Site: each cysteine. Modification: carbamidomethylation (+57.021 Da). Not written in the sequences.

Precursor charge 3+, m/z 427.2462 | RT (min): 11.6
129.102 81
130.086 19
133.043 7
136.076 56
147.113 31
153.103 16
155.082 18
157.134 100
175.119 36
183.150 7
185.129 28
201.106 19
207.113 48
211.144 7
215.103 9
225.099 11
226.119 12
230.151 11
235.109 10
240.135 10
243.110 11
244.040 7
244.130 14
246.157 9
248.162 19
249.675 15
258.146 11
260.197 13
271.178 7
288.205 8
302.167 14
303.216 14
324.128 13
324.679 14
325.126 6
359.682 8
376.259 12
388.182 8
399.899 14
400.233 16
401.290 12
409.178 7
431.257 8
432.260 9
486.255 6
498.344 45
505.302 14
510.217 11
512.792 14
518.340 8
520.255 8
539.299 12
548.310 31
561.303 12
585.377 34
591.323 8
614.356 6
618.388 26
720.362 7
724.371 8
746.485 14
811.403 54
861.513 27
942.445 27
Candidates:
  ALAYDKLEKTK [99%]
Modified residues: none | Formula: C58H98N14O18 | Precursor mass error: -1.2 ppm | Backbone bonds with an ion: 9 of 10 | Neutral mass: 1278.717 Da
Labelled peaks:
147.113: y1
248.162: y2
376.259: y3
505.302: y4
618.388: y5
746.485: y6
861.513: y7
431.257: y7^2
512.792: y8^2
548.310: y9^2
185.129: b2
129.102: y1-H2O
130.086: y1-NH3
230.151: y2-H2O
539.299: y9-H2O^2
157.134: a2
136.076: imm Y

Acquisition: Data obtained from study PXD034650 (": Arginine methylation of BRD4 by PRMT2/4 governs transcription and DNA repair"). Material from Homo sapiens was analysed. Conditions of this sample: strain: HEK293T; material: Myc-BRD4 immunoprecipitate gel band; genotype: overexpression of Myc-BRD4. Cleavage enzyme: trypsin. Measured on Orbitrap Fusion Lumos (HCD).